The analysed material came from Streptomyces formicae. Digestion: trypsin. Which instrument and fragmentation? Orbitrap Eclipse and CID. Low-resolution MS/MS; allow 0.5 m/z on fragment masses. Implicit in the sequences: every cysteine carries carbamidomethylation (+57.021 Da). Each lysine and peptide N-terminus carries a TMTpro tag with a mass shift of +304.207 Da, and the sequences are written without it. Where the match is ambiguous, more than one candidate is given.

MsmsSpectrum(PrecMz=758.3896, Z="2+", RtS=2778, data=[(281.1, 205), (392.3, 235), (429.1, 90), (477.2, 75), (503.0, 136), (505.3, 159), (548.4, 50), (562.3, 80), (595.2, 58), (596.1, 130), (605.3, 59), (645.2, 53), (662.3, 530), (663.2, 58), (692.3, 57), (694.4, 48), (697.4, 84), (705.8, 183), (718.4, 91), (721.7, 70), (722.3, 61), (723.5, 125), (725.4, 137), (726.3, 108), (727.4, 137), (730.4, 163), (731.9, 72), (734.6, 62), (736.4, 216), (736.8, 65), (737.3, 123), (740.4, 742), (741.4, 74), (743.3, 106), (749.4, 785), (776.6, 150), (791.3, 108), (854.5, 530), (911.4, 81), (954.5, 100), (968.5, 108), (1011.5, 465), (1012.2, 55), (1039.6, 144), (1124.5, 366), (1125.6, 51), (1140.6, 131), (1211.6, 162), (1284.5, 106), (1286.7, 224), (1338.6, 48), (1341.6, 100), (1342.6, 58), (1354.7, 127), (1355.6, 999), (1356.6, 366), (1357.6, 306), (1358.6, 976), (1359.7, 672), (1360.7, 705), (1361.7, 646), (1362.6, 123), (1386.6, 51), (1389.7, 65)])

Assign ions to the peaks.
548.4 y6 | 605.3 y7 +G | 662.3 y8 +G | 791.3 y9 +E | 954.5 y10 +Y | 1011.5 y11 +G | 1124.5 y12 +L | 392.3 b1 +S | 505.3 b2 +L | 562.3 b3 +G | 725.4 b4 +Y | 854.5 b5 +E | 911.4 b6 +G | 968.5 b7 +G | 1039.6 b8 +A | 1140.6 b9 +T | 1284.5 b11 +SG | 1341.6 b12 +G | 645.2 y8-NH3 | 697.4 a4 | 749.4 parent-H2O 2+ | 663.2 y8 isotope | 1125.6 y12 isotope | 1342.6 b12 isotope

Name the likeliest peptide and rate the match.
1. SLGYEGGATSGGR (prob. 0.99)

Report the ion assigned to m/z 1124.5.
m/z 1124.5 is identified as y12, representing the last 12 residues (LGYEGGATSGGR), charge 1+.

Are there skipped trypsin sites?
No site was missed.